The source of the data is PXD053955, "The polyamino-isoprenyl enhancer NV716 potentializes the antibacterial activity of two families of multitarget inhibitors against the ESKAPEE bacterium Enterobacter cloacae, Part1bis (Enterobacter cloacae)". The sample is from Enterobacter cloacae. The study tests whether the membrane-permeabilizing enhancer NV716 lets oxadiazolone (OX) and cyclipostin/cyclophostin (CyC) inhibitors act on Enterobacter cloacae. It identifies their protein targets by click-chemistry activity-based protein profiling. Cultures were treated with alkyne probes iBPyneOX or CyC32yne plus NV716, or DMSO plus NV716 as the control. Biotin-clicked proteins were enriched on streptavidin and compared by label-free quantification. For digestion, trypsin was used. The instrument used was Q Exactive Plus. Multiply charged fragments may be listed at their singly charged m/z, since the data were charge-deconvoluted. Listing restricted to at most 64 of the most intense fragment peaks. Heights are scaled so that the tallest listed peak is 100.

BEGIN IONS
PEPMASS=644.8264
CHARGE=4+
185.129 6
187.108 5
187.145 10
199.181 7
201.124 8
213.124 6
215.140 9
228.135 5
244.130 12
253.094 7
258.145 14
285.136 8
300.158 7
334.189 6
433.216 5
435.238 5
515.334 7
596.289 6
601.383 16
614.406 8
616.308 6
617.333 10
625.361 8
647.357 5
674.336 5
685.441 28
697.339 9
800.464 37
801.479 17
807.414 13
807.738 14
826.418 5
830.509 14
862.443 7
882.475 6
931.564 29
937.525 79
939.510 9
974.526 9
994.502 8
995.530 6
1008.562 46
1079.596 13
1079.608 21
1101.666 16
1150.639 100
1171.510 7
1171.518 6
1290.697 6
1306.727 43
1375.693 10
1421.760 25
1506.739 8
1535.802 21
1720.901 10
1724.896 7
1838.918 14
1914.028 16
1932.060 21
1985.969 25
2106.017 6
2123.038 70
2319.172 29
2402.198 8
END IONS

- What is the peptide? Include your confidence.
  GVTPVHFDSTNDGVAAAHDAVNLLR (0.99)

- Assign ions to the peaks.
  515.334 is y4, 614.406 is y5, 685.441 is y6, 800.464 is y7, 937.525 is y8, 1008.562 is y9, 1079.596 is y10, 1150.639 is y11, 625.361 is y12 2+, 1306.727 is y13, 1421.760 is y14, 1535.802 is y15, 862.443 is y17 2+, 1838.918 is y18, 1985.969 is y19, 2123.038 is y20, 2319.172 is y22, 807.414 is y23 3+, 258.145 is b3, 2402.198 is b24, 2106.017 is y20-NH3, 201.124 is internal VT, 228.135 is internal NL, 253.094 is internal HD, 285.136 is internal HF, 334.189 is internal PVH, 435.238 is internal TPVH, 596.289 is internal PVHFD

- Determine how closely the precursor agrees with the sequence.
  We calculate m/z 644.8268, so the error is -0.5 ppm.

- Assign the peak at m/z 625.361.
  The peak at m/z 625.361 belongs to y12 2+, i.e. the last 12 residues (VAAAHDAVNLLR), charge 2+.